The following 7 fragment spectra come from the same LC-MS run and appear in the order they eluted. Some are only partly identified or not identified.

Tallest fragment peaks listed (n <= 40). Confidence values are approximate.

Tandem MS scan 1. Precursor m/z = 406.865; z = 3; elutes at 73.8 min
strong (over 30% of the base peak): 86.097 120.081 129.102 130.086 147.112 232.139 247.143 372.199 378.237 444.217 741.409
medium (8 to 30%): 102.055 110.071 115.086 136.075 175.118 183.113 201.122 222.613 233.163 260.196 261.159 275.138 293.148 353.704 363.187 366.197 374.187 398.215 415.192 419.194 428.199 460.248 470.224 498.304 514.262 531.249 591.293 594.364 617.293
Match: SGNK(+57.02)SPFPDGR
Est. probability: 35%
Competing matches: (+57.02)-SGNKSPFPDGR, probability 35%
Peak annotations (first sequence): 175.118 is y1+, 232.139 is y2+, 444.217 is b4+, 222.613 is b4++, 531.249 is b5+, 428.199 is b8-NH3++, 120.081 is Imm-F

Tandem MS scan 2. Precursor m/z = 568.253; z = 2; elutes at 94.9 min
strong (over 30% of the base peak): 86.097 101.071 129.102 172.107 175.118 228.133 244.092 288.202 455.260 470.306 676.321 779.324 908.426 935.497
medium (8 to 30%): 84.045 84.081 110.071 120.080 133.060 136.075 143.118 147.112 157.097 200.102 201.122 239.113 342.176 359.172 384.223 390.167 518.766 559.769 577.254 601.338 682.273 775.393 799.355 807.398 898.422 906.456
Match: DQLPN(+0.98)DNYR
Est. probability: 80%
Competing matches: DQLPNDN(+0.98)YR, probability 15%
Peak annotations (first sequence): 175.118 is y1+, 682.273 is y5+, 779.324 is y6+, 390.167 is y6++, 244.092 is b2+, 84.045 is Imm-Q-NH3, 86.097 is Imm-L/I, 101.071 is Imm-Q, 136.075 is Imm-Y

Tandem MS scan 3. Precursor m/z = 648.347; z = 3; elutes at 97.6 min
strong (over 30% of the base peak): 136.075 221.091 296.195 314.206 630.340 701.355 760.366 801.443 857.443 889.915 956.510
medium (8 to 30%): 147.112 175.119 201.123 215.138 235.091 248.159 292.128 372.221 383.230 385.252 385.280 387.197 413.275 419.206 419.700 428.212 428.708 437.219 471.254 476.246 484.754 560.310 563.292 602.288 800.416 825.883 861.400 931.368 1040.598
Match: QLHQAGHTIVGVVSQPDR picked at isotope +1
Est. probability: 90%
Competing matches: none in contention
Peak annotations: 175.119 is y1+, 387.197 is y3+, 602.288 is y5+, 701.355 is y6+, 800.416 is y7+, 857.443 is y8+, 956.510 is y9+, 437.219 is b8++, 428.212 is b8-H2O++, 428.708 is b8-NH3++, 484.754 is b9-H2O++, 563.292 is b11-NH3++, 296.195 is TIV-H2O internal, 314.206 is TIV internal

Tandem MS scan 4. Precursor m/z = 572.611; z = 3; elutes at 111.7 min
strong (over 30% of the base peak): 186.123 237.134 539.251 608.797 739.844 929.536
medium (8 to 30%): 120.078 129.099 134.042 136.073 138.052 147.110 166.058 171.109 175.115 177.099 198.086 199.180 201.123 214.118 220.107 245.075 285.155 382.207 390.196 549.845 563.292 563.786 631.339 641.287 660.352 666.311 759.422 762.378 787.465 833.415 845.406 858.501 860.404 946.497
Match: VHFDDREEAEQALR picked at isotope +1
Est. probability: 60%
Competing matches: none in contention
Peak annotations: 608.797 is y10++, 666.311 is y11++, 739.844 is y12++, 539.251 is y13+++, 237.134 is b2+, 120.078 is Imm-F

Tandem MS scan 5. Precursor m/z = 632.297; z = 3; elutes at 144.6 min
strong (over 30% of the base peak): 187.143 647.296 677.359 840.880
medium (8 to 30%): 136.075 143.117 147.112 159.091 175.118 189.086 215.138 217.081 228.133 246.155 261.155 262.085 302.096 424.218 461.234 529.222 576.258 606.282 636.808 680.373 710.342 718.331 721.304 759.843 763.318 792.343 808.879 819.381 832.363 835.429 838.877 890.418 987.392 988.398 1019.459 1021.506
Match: unassigned

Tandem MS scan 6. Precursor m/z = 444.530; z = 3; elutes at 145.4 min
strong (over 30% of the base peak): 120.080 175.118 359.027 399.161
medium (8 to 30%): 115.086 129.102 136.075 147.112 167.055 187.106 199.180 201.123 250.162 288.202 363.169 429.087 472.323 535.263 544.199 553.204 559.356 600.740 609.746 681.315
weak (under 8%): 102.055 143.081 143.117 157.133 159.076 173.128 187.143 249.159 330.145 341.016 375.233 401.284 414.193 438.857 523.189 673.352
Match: LLSGC(+57.02)LDC(+57.02)LSR + a calcium ion in place of two protons (+37.947 Da) (site open)
Est. probability: 90%
Competing matches: none in contention
Peak annotations: 175.118 is y1+, 375.233 is y3+, 535.263 is y4+, 553.204 is y9++, 609.746 is y10++, 544.199 is y9-H2O++, 600.740 is y10-H2O++, 199.180 is a2+

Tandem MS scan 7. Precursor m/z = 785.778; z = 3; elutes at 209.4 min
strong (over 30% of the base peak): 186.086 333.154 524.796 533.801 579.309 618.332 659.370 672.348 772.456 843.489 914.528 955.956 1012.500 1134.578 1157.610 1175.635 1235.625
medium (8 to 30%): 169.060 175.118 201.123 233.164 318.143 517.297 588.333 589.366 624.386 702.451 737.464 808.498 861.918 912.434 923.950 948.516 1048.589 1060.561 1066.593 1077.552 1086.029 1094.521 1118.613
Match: IGRPTVIAGNSLGGFAALAAGAELK picked at isotope +1
Est. probability: 99%
Competing matches: none in contention
Peak annotations: 517.297 is y5+, 588.333 is y6+, 659.370 is y7+, 772.456 is y8+, 843.489 is y9+, 914.528 is y10+, 1118.613 is y12+, 1175.635 is y13+, 624.386 is b6+, 737.464 is b7+, 808.498 is b8+, 1066.593 is b11+, 533.801 is b11++, 579.309 is y13-H2O++, 1048.589 is b11-H2O+, 524.796 is b11-H2O++, 201.123 is TV internal, 333.154 is GGFA internal

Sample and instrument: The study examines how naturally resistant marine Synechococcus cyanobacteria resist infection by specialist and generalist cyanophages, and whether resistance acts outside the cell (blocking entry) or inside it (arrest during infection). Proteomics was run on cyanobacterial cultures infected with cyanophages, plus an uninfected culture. Sample details: organism: Synechococcus; treatment: cyanophage infection. Proteins were cut into peptides with trypsin. The mass spectrometer used was Q Exactive, with HCD as the fragmentation method.